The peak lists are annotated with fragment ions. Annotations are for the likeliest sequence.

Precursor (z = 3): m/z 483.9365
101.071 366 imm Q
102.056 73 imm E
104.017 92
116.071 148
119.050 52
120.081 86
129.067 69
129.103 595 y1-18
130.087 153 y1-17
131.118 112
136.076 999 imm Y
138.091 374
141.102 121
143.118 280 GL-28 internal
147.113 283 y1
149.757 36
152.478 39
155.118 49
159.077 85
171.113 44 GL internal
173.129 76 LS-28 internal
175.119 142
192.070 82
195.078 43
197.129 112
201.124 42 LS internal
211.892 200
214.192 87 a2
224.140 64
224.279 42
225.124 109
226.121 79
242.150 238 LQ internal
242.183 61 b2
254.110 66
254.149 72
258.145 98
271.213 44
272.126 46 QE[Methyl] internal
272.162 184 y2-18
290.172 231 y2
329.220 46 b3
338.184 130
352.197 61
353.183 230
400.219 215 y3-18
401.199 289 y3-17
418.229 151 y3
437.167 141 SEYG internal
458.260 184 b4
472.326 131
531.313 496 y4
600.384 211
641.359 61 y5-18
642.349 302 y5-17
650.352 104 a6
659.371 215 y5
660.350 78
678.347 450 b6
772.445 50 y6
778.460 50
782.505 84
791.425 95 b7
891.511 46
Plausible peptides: {"KLSEYGLQLQE[Methyl]K": 0.90}
Modified residues: methylation on E11
Formula: C65H108N16O21
Monoisotopic mass: 1448.7875 Da
Precursor error: +0.1 ppm
Bond coverage: 9 of 11
Protein match: Small ribosomal subunit protein uS4 (rpsD, P21466)
Protein positions: 43-54

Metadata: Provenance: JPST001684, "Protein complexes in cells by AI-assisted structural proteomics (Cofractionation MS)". Sample origin: Bacillus subtilis subsp. subtilis str. 168. Experimental condition: strain: 168. Digestion of the proteins employed trypsin. For these measurements the instrument was Q Exactive.